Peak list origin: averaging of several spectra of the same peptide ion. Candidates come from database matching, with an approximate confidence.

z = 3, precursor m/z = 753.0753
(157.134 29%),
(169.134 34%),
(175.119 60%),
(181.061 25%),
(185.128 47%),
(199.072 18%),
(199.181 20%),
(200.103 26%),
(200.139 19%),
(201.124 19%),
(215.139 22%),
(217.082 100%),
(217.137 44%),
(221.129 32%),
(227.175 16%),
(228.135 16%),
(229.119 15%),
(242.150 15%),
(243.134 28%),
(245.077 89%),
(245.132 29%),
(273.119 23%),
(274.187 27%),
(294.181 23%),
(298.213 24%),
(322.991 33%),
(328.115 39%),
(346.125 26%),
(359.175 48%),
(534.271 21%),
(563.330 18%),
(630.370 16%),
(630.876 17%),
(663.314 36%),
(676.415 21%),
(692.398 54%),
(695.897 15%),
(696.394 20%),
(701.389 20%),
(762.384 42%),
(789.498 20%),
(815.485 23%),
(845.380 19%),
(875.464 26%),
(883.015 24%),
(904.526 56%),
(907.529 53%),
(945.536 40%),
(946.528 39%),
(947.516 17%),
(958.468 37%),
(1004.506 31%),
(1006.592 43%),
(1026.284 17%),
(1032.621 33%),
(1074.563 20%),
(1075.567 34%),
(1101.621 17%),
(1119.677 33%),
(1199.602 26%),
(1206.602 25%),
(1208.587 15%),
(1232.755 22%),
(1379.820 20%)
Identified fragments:
- 294.18: y2 +FK
- 692.40: y6
- 907.53: y8 +SK
- 1006.59: y9 +V
- 1119.68: y10 +L
- 1232.76: y11 +L
- 1379.82: y12 +F
- 883.02: y16^2+
- 245.08: b2 +DE
- 346.13: b3 +T
- 875.46: b16^2+
- 328.12: b3-18
- 217.08: a2
- 273.12: SNA internal
Likeliest peptide: DETFSNALFLLVSKPSTIFK (99%)
Formula: C106H165N23O31; Calculated mass: 2256.2042 Da; Share of listed intensity explained: 30%; Source protein: Uncharacterized protein YfdI (yfdI, P76507); Order taken from the database: D1-E2, S5-L8, S13-K14, P15-S16, T17-I18, F19-K20

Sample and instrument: Species of origin: Escherichia coli. The experiment used HCD for fragmentation.